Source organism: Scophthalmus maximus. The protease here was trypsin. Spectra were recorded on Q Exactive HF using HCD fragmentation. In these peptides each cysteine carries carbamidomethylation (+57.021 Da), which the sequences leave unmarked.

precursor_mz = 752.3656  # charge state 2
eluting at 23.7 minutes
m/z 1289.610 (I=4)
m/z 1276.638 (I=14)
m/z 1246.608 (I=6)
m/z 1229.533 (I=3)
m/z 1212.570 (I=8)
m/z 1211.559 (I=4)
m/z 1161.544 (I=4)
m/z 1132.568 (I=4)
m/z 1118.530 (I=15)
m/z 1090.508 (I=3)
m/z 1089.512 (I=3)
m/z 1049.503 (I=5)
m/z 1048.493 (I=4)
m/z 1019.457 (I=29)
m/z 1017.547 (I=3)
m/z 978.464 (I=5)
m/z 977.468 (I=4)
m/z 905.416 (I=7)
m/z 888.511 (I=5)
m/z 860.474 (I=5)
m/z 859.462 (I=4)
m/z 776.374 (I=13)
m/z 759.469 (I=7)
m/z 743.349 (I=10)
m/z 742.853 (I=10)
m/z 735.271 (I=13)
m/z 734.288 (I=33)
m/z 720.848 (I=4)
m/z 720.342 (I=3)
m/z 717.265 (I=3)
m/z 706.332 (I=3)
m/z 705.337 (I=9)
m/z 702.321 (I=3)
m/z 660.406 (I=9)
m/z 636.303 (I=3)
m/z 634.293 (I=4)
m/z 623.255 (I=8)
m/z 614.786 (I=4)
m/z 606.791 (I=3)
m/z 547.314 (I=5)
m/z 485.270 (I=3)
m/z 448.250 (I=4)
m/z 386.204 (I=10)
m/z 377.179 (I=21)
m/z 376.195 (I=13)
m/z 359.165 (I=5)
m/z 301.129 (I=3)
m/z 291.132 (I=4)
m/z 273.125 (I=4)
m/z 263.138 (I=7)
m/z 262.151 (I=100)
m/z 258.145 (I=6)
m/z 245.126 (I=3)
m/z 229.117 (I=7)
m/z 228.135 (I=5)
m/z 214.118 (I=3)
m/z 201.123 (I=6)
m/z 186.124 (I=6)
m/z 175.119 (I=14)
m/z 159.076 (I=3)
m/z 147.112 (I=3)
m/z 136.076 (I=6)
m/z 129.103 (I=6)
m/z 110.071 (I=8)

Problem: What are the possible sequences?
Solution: TGVQVNEAACDLAR
Match confidence: secure, 99%
Also possible: nothing close

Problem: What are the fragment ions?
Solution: {"y9": 1019.457, "y10": 1118.530, "y1": 175.119, "y7": 776.374, "b4": 386.204, "y6": 705.337, "y8": 905.416, "b3": 258.145, "y11-H2O(2+)": 614.786, "y5": 634.293, "b2": 159.076, "b5": 485.270}

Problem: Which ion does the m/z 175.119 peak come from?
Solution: The peak at m/z 175.119 belongs to y1, i.e. the last residue (R), charge 1+.

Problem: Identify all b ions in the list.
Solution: b2, b3, b4 and b5.